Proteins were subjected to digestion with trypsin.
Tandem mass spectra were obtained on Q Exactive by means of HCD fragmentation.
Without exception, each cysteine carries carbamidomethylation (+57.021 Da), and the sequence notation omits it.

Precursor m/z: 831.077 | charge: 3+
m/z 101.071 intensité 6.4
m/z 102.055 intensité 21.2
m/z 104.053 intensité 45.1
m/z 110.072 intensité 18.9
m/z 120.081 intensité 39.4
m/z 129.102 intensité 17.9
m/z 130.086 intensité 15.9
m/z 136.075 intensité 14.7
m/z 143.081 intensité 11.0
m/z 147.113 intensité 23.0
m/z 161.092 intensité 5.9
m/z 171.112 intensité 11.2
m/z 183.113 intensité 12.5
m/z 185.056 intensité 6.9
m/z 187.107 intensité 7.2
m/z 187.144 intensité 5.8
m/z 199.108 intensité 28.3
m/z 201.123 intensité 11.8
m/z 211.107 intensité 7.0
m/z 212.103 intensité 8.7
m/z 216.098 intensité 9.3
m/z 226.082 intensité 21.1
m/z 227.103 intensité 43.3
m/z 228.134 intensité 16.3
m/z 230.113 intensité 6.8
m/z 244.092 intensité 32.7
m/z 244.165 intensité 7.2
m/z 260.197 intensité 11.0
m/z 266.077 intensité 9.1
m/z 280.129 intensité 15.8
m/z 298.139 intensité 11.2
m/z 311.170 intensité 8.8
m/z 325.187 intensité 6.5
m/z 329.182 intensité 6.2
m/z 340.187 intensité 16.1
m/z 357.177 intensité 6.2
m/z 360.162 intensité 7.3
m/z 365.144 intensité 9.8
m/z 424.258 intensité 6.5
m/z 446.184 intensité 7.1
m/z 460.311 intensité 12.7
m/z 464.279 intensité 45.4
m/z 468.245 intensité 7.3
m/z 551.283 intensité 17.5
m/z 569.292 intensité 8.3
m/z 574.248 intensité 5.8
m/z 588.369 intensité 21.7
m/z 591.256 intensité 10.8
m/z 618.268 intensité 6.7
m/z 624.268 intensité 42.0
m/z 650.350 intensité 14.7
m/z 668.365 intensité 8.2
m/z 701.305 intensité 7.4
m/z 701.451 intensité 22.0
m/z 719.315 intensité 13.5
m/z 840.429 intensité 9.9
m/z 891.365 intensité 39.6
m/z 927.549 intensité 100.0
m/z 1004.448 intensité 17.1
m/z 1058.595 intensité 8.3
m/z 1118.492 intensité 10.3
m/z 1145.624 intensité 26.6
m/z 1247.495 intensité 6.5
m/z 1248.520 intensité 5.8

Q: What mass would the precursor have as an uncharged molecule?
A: Subtract 1.00728 from the m/z and multiply the result by 3: 2490.209 Da.

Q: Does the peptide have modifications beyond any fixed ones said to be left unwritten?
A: None.

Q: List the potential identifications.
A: {"TPMGGFQGDLNEVSMPELGATVIK": 0.99}

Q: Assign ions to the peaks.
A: y1 = 147.113, y2 = 260.197, y4 = 460.311, y6 = 588.369, y7 = 701.451, y9 = 927.549, y9++ = 464.279, y10 = 1058.595, y11 = 1145.624, b2 = 199.108, b6 = 591.256, b7 = 719.315, b9 = 891.365, b10 = 1004.448, b11 = 1118.492, y1-H2O = 129.102, y1-NH3 = 130.086, b7-H2O = 701.305, a2 = 171.112, internal TV-H2O = 183.113, internal VS = 187.107, internal TV = 201.123, internal GAT-H2O = 212.103, internal NE-CO = 216.098, internal NE-H2O = 226.082, internal PE = 227.103, internal LN = 228.134, internal GAT = 230.113, internal NE = 244.092, internal GATV = 329.182, internal PEL = 340.187, internal LNE = 357.177, internal PELGA = 468.245, internal PELGAT = 569.292, internal PMGGFQ = 618.268, immonium Q = 101.071, immonium E = 102.055, immonium M = 104.053, immonium F = 120.081

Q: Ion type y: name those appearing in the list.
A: y1, y2, y4, y6, y7, y9, y10 and y11.

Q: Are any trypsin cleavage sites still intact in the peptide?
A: The peptide contains none.

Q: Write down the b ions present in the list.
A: b2, b6, b7, b9, b10 and b11.

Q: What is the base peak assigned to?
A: Peak m/z 927.549 -> y9: the last 9 residues (PELGATVIK), charge 1+.